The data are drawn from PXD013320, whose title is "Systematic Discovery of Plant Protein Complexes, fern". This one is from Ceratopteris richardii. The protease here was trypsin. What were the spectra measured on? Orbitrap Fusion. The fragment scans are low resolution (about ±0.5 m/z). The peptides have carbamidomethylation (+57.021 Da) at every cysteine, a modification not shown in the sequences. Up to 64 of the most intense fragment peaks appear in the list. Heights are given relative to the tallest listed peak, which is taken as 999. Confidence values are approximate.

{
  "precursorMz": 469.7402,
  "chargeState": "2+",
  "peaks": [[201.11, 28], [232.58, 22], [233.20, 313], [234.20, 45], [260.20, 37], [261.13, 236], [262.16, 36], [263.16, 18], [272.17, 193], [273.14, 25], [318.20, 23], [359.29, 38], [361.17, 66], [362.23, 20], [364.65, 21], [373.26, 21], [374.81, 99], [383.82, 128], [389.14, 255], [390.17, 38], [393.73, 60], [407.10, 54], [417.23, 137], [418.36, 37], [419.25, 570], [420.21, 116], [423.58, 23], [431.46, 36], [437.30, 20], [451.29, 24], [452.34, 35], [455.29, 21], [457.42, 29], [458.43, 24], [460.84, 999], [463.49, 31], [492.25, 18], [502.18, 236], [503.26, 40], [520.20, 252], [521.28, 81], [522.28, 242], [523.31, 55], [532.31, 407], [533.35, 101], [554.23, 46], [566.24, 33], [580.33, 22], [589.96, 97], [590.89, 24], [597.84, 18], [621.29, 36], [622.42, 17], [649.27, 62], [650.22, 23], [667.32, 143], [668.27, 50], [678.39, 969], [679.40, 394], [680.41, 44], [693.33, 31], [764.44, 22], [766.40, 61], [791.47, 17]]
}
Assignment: GDSFLFPR
Confidence in the match: 0.99
Theoretical neutral mass: 937.4658 Da; Error: +0.1 ppm; Matched intensity: 59%; Bonds covered: 6 of 7; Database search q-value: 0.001; Source protein: Germin-like protein (KP509_15G000200, A0A8T2T4Q7); Residues: 154-161; Species: Ceratopteris richardii
Peak identities: precursor-H2O++ 460.84, y3+ 419.25, y4+ 532.31, y5+ 679.40, b4-H2O+ 389.14, b5+ 520.20, b5-H2O+ 502.18, y2+ 272.17, b6+ 667.32, y6++ 383.82, y3+ 13C 420.21, y4+ 13C 533.35, y6-H2O++ 374.81, b5+ 13C 521.28, b6-H2O+ 649.27, y6+ 766.40, b4+ 407.10, b6+ 13C 668.27, y5+ 13C 680.41, b5-H2O+ 13C 503.26, b4-H2O+ 13C 390.17, b3+ 260.20, b6-H2O+ 13C 650.22, b7+ 764.44